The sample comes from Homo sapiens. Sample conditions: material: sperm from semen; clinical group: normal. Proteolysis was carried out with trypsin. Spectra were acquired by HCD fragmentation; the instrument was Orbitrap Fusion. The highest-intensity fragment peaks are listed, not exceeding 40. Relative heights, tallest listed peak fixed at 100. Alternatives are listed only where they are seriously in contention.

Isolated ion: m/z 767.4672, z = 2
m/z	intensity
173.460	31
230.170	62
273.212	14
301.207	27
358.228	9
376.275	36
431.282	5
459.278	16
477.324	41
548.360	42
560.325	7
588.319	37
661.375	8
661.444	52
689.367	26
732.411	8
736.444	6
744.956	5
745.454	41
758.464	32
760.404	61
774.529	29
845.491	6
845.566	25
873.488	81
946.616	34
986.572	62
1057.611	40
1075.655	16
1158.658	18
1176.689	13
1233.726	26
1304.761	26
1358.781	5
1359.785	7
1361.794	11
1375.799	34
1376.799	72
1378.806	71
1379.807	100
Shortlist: {"[TMT6plex]-AGTETAILATK[TMT6plex]": 0.99}
Modifications: a TMT 6/10/11-plex tag on the N-terminus and a TMT 6/10/11-plex tag on K11 | Formula: C62[13C]8H122N14[15N]2O21 | Calculated monoisotopic mass: 1532.9180 Da | Error: +1.2 ppm | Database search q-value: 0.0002 | From protein: Testis-expressed protein 101 (TEX101, Q9BY14) | Stretches of unproven order: none
Ions assigned: 230.170 is cleaved tag; 273.212 is a1; 301.207 is b1; 358.228 is b2; 376.275 is y1; 431.282 is a3; 459.278 is b3; 477.324 is y2; 548.360 is y3; 560.325 is a4; 588.319 is b4; 661.375 is a5; 661.444 is y4; 689.367 is b5; 732.411 is a6; 758.464 is precursor-H2O++; 760.404 is b6; 774.529 is y5; 845.491 is a7; 845.566 is y6; 873.488 is b7; 946.616 is y7; 986.572 is b8; 1057.611 is b9; 1075.655 is y8; 1158.658 is b10; 1233.726 is y10